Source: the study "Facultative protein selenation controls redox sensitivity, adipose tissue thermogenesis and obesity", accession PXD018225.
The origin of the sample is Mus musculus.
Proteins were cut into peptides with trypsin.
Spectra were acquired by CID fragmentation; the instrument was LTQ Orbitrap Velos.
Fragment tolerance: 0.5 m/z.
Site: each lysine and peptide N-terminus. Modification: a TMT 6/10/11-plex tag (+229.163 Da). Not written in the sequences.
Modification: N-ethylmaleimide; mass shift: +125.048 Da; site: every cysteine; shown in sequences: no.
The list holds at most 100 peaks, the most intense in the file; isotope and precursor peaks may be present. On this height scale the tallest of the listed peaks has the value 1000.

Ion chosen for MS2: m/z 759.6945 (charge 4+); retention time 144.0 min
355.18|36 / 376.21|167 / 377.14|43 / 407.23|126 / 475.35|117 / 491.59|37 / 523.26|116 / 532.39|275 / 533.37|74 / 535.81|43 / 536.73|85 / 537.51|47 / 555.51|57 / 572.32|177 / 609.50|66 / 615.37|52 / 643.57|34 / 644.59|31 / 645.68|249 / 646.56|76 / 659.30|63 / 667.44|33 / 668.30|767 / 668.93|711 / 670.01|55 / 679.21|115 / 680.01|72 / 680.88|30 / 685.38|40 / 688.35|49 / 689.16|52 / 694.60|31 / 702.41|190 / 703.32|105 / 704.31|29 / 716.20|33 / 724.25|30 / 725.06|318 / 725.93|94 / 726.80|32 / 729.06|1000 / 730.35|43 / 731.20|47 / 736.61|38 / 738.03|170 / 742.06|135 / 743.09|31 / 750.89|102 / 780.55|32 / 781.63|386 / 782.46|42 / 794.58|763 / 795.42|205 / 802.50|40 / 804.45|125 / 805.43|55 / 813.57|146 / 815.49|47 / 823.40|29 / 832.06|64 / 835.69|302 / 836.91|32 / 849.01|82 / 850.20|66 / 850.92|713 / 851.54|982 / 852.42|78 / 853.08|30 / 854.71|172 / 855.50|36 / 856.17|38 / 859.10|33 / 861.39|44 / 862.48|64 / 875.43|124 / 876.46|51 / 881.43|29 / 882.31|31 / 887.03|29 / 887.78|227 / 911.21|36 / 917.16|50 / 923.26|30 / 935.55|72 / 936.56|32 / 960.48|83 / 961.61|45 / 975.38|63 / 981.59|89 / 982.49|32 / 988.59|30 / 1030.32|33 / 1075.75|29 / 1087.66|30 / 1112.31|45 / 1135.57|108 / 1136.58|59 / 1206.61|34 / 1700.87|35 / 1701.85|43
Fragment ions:
y(1) +K	376.21
y(2) +V	475.35
y(3) +G	532.39
y(6) +PAL	813.57
y(6)^2	407.23
y(8) +PA	981.59
y(11)^2 +PEQ	668.30
y(12)^2 +L	725.06
y(13)^2 +L	781.63
b(12)^2	738.03
b(13)^2 +L	794.58
b(14)^2 +L	850.92
b(19)^2	1112.31
b(12)-H2O^2	729.06
y(1) M+1	377.14
y(3) M+1	533.37
y(8) M+1	982.49
Leading candidate: TVPVFESVEASVLLPEQPAPALGVK [0.90]
Mods: only the fixed ones
Calculated mass: 3034.7360 Da
Error: +4.2 ppm
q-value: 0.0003
Protein match: Transducin beta-like protein 3 (Tbl3, Q8C4J7)
Position in protein: 232-256
Organism: Mus musculus
Neutral mass: 3034.749 Da
Order not shown by the fragments: T1-V12, P15-Q17, P18-A19, P20-L22